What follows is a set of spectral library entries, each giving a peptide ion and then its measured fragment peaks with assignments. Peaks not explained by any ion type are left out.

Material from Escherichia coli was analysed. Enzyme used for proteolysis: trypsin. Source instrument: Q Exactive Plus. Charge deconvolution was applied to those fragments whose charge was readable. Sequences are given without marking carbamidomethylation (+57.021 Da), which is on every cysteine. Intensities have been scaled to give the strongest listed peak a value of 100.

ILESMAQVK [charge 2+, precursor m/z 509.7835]
129.1023; 6 "y1-H2O"
130.0862; 2 "y1-NH3"
147.1125; 2 "y1"
199.1804; 86 "a2"
215.1391; 2 "internal LE-CO"
227.1750; 36 "b2"
243.1343; 4 "internal LE"
374.2405; 3 "y3"
418.1717; 2 "internal SMAQ"
445.2761; 4 "y4"
576.3145; 2 "y5"
663.3470; 36 "y6"
774.3723; 10 "y7-H2O"
792.3898; 100 "y7"
905.4749; 29 "y8"
ID confidence: 99%

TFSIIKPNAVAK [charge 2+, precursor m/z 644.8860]
120.0812; 7 "immonium F"
129.1023; 56 "y1-H2O"
130.0866; 11 "y1-NH3"
147.1128; 35 "y1"
218.1504; 20 "y2"
221.1286; 100 "a2"
249.1232; 39 "b2"
318.1445; 38 "b3-H2O"
336.1550; 10 "b3"
431.2262; 20 "b4-H2O"
520.8239; 46 "y10^2+"
562.3189; 11 "b5"
599.3511; 63 "y6"
727.4434; 43 "y7"
840.5276; 38 "y8"
1040.6335; 34 "y10"
ID confidence: 99%

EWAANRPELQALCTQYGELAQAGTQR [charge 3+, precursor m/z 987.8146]
101.0716; 2 "immonium Q"
133.0430; 4 "immonium C(cam)"
136.0762; 2 "immonium Y"
175.1196; 3 "y1"
288.1332; 3 "a2"
298.1197; 4 "b2-H2O"
303.1773; 4 "y2"
316.1273; 2 "b2"
390.1449; 10 "internal CTQ"
404.2257; 6 "y3"
461.2469; 28 "y4"
532.2835; 31 "y5"
643.3177; 2 "y6-NH3"
660.3430; 41 "y6"
690.3526; 16 "b12^2+"
714.3574; 2 "y7-NH3"
728.3452; 9 "b6"
731.3807; 77 "y7"
820.8951; 3 "b14^2+"
844.4672; 33 "y8"
936.4360; 2 "b8-H2O"
957.4501; 2 "b16-H2O^2+"
973.4975; 15 "y9"
1013.5103; 3 "y10-NH3"
1030.5287; 100 "y10"
1067.5273; 6 "b9"
1193.5916; 49 "y11"
1242.5673; 3 "b22-NH3^2+"
1248.6077; 9 "b11-H2O"
1266.6230; 44 "b11"
1321.6342; 14 "y12"
1323.6489; 15 "y24^2+"
1361.6776; 10 "b12-H2O"
1379.7050; 58 "b12"
1539.7159; 8 "b13"
1582.7019; 25 "y14"
1931.8966; 18 "b16"
ID confidence: 99%